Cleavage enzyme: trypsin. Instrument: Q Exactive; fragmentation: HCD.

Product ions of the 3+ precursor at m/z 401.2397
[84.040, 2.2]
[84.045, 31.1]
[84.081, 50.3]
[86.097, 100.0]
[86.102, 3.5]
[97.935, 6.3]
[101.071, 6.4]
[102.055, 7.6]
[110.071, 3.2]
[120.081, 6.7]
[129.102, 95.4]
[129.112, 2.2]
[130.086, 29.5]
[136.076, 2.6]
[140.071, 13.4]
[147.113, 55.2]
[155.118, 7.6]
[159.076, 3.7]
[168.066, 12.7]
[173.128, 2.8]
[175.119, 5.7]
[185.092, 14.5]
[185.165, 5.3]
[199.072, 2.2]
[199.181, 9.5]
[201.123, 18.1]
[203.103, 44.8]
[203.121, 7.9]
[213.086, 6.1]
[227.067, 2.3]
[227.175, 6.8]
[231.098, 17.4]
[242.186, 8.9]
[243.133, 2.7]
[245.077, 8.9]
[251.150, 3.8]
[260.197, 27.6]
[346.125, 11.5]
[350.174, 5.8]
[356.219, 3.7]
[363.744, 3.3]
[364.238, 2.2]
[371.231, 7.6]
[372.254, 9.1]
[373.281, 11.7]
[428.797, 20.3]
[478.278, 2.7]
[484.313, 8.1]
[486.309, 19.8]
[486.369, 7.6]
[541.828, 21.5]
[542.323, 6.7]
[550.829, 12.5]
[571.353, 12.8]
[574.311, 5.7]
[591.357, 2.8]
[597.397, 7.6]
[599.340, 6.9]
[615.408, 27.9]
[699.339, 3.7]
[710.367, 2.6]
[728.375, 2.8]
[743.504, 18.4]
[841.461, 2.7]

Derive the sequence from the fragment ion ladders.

A neutral mass of 1200.697 Da follows from the precursor at m/z 401.2397 with charge 3+.

y series | from C-terminus | start H2O + H+ (19.018):
y1 147.113: +128.095 = K
y2 260.197: +113.084 = L/I
y3 373.281: +113.084 = L/I
y4 486.369: +113.088 = L/I
y5 615.408: +129.039 = E
y6 743.504: +128.096 = K
From the last y ion up to MH+: 458.20 = residues not identified by this step

b series, N-terminal end first, starting from the mass of a proton (1.007):
b2 231.098: +230.091 = a gap (could be E + T, or M + V, in either order)
b3 346.125: +115.027 = D

b 346.125 plus y 743.504 differs from the neutral mass plus two protons by 113.08 = L/I

These singly charged ions give only part of the sequence: <230.091>DLKELLLK. Each L may be isoleucine.

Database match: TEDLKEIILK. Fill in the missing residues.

230.091 = TE (calculated 230.090)
Its calculated mass is 1200.697 Da, and the precursor gives 1200.697.

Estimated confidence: near certain
Annotated peaks:
imm(L/I): 86.097
y1-H2O: 129.102
y1: 147.113
imm(K-NH3): 84.081
a2: 203.103
imm(E-H2O): 84.045
y1-NH3: 130.086
y5: 615.408
y2: 260.197
y9-H2O²⁺: 541.828
y7²⁺: 428.797
y8²⁺: 486.309
y6: 743.504
b2: 231.098
y9²⁺: 550.829
y3: 373.281
b3: 346.125
int II-CO: 199.181
y6²⁺: 372.254
y2-H2O: 242.186
int ED: 245.077
int LKEI: 484.313
imm(E): 102.055
int LKE: 371.231
y5-H2O: 597.397
y4: 486.369
int II: 227.175
y9-NH3²⁺: 542.323
b2-H2O: 213.086
int EII: 356.219
y6-NH3²⁺: 363.744
int EI: 243.133
int ED-H2O: 227.067